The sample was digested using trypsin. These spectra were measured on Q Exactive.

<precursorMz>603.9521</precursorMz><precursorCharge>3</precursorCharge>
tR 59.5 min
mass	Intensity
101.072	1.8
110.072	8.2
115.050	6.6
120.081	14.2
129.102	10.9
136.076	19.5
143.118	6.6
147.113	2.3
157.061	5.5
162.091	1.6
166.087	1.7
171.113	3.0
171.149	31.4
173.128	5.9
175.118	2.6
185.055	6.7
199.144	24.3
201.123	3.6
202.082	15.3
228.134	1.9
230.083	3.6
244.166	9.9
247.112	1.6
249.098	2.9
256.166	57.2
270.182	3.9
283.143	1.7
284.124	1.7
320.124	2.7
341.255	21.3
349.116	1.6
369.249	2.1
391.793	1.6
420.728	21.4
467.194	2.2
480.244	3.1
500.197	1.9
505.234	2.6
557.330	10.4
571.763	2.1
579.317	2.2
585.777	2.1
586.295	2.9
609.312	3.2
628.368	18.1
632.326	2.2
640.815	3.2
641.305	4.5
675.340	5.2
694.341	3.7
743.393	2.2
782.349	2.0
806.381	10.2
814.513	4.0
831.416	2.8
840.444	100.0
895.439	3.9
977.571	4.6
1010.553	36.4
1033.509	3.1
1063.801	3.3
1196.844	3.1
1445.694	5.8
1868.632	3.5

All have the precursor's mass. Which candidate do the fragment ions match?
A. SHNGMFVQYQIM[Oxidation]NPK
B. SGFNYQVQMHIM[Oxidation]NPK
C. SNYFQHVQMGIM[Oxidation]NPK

C
b and y ions with a match: 3 for A, 3 for B and 8 for C.

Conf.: 99%
Explained peaks: immonium Q = 101.07, immonium H = 110.07, immonium F = 120.08, y1-H2O = 129.10, immonium Y = 136.08, y1 = 147.11, b2-NH3 = 185.06, b2 = 202.08, y2 = 244.17, y4 = 505.23, y10 2+ = 585.78, y11-NH3 2+ = 641.31, y6 = 675.34, y7 = 806.38, y9 = 1033.51, y12 = 1445.69